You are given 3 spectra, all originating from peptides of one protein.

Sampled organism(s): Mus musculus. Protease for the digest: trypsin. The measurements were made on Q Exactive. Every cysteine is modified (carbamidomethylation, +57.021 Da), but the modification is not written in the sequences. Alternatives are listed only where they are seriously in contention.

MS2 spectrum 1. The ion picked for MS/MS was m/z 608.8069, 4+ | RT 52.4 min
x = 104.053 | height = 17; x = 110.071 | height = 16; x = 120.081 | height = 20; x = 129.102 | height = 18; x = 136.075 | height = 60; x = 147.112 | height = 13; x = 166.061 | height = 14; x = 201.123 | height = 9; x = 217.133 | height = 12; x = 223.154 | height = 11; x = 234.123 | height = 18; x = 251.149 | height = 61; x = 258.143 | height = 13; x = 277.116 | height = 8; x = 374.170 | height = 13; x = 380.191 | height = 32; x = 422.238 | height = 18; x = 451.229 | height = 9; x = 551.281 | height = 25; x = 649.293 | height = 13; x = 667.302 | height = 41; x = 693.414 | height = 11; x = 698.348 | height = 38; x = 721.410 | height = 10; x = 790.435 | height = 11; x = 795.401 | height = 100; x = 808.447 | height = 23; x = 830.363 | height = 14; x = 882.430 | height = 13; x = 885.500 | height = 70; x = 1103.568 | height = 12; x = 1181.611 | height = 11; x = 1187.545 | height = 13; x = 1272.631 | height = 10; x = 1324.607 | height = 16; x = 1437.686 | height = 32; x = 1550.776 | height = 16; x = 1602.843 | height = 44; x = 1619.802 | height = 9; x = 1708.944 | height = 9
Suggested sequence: LHEATDYPWRPALSPFEFQK
Assignment confidence: 0.99
Peak labels: 110.071 = immonium H; 120.081 = immonium F; 129.102 = y(1)-H2O; 136.075 = immonium Y; 147.112 = y(1); 201.123 = internal-LS; 223.154 = a(2); 251.149 = b(2); 258.143 = y(2)-NH3; 277.116 = internal-FE; 374.170 = internal-PFE; 380.191 = b(3); 422.238 = y(3); 451.229 = b(4); 551.281 = y(4); 649.293 = b(6)-H2O; 667.302 = b(6); 698.348 = y(5); 721.410 = internal-PWRPAL; 795.401 = y(6); 830.363 = b(7); 882.430 = y(7); 1437.686 = b(12); 1550.776 = b(13); 1602.843 = y(13); 1619.802 = b(14)-H2O

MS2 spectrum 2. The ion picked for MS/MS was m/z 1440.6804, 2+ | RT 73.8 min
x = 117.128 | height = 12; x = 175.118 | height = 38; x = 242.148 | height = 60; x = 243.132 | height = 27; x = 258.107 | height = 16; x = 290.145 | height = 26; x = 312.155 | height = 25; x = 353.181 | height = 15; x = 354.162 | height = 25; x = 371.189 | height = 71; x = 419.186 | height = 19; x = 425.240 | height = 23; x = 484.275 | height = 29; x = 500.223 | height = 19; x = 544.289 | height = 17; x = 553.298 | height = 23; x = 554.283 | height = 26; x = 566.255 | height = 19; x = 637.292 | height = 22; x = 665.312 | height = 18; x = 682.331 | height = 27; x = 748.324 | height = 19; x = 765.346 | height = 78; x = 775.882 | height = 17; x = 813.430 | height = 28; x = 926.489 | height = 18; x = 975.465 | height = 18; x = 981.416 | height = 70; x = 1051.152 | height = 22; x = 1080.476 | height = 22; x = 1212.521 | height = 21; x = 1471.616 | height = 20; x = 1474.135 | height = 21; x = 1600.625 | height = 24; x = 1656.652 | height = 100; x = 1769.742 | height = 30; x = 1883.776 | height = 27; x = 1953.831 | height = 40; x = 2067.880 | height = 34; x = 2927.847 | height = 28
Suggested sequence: LQELESLIANLGTGDDMVTDQAFEDR
Assignment confidence: 0.99
Peak labels: 175.118 = y(1); 242.148 = b(2); 243.132 = internal-EL; 258.107 = internal-QE; 290.145 = y(2); 353.181 = b(3)-H2O; 354.162 = b(3)-NH3; 371.189 = b(3); 419.186 = y(3); 484.275 = b(4); 566.255 = y(4); 637.292 = y(5); 682.331 = b(6)-H2O; 748.324 = y(6)-NH3; 765.346 = y(6); 813.430 = b(7); 981.416 = y(8); 1080.476 = y(9); 1656.652 = y(15); 1769.742 = y(16); 1883.776 = y(17); 2067.880 = y(19)

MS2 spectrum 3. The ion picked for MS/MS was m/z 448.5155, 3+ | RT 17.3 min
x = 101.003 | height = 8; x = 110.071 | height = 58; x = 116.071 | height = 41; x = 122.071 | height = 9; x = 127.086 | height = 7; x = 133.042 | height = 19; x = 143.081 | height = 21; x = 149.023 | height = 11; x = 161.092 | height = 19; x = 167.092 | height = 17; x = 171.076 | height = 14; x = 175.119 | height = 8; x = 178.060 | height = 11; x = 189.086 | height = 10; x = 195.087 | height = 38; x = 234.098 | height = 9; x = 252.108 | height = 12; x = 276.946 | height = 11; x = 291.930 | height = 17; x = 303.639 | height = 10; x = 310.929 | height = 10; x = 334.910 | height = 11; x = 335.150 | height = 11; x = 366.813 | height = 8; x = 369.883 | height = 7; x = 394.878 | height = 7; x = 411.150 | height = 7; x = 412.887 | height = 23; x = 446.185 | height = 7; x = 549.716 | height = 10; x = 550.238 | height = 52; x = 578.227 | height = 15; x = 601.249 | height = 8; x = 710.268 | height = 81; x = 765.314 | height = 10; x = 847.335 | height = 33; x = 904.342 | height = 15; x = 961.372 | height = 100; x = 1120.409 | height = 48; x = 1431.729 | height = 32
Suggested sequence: STGHGGHCTNCR
Assignment confidence: 0.99
Peak labels: 110.071 = immonium H; 133.042 = immonium C(cam); 161.092 = a(2); 167.092 = internal-GH-CO; 171.076 = b(2)-H2O; 175.119 = y(1); 189.086 = b(2); 195.087 = internal-GH; 252.108 = internal-GHG; 335.150 = y(2); 366.813 = y(9)+++; 549.716 = y(9)++; 550.238 = y(4); 578.227 = y(10)++; 710.268 = y(5); 847.335 = y(6); 904.342 = y(7); 961.372 = y(8)

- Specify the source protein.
  Laminin subunit gamma-1 (Lamc1, P02468).